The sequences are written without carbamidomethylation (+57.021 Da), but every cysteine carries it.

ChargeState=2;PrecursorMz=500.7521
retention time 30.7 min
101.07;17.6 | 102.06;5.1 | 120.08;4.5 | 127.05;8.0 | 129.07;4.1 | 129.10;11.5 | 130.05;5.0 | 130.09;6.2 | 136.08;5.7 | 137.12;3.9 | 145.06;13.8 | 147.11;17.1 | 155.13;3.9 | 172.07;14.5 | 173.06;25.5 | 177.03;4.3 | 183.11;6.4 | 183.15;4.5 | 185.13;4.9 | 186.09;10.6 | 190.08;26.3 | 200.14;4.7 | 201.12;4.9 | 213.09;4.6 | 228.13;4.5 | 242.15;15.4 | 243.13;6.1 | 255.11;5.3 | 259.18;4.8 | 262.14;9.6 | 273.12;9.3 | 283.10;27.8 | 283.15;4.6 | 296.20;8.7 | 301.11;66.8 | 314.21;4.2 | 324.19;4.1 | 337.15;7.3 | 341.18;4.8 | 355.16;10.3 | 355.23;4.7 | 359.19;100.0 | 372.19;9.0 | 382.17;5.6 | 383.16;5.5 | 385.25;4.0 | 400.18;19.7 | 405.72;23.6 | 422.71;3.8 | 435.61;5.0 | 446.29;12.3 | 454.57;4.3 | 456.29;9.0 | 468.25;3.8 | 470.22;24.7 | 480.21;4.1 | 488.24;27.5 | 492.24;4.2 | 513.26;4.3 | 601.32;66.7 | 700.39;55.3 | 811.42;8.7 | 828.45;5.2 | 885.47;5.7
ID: N(+0.98)GQVIEPDK (99%)
Calculated mass: 999.4873 Da
Mass error: +2.4 ppm
Cleavages seen: 8 of 8
Protein: Zinc finger CCCH domain-containing protein 7A (ZC3H7A, Q8IWR0)
Position in protein: 718-726
Taxon: Homo sapiens
Ion assignments:
101.07;17.6 "imm(Q)" | 102.06;5.1 "imm(E)" | 120.08;4.5 "none" | 127.05;8.0 "none" | 129.07;4.1 "none" | 129.10;11.5 "y1-H2O" | 130.05;5.0 "none" | 130.09;6.2 "y1-NH3" | 136.08;5.7 "none" | 137.12;3.9 "none" | 145.06;13.8 "a2" | 147.11;17.1 "y1" | 155.13;3.9 "none" | 172.07;14.5 "none" | 173.06;25.5 "b2" | 177.03;4.3 "none" | 183.11;6.4 "none" | 183.15;4.5 "none" | 185.13;4.9 "none" | 186.09;10.6 "int(GQ)" | 190.08;26.3 "none" | 200.14;4.7 "int(QV-CO)" | 201.12;4.9 "none" | 213.09;4.6 "int(PD)" | 228.13;4.5 "int(QV)" | 242.15;15.4 "none" | 243.13;6.1 "int(IE)" | 255.11;5.3 "none" | 259.18;4.8 "none" | 262.14;9.6 "y2" | 273.12;9.3 "a3" | 283.10;27.8 "b3-H2O" | 283.15;4.6 "none" | 296.20;8.7 "none" | 301.11;66.8 "b3" | 314.21;4.2 "none" | 324.19;4.1 "none" | 337.15;7.3 "none" | 341.18;4.8 "y3-H2O" | 355.16;10.3 "none" | 355.23;4.7 "none" | 359.19;100.0 "y3" | 372.19;9.0 "a4" | 382.17;5.6 "b4-H2O" | 383.16;5.5 "b4-NH3" | 385.25;4.0 "none" | 400.18;19.7 "b4" | 405.72;23.6 "y7-H2O 2+" | 422.71;3.8 "none" | 435.61;5.0 "none" | 446.29;12.3 "none" | 454.57;4.3 "none" | 456.29;9.0 "none" | 468.25;3.8 "none" | 470.22;24.7 "y4-H2O" | 480.21;4.1 "none" | 488.24;27.5 "y4" | 492.24;4.2 "precursor-NH3 2+" | 513.26;4.3 "b5" | 601.32;66.7 "y5" | 700.39;55.3 "y6" | 811.42;8.7 "y7-NH3" | 828.45;5.2 "y7" | 885.47;5.7 "y8"

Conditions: Sample organism: Homo sapiens. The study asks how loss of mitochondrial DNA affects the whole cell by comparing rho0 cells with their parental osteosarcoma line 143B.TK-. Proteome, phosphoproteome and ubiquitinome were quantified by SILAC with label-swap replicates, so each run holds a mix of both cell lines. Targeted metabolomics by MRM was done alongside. Experimental condition: material: cells; strain: 143B.TK- and its rho0 derivative (mixed); method: SILAC labelling, Q Exactive; silac mix: rho0 cells versus parental 143B.TK- cells. For digestion, trypsin was used. Fragmentation method: HCD.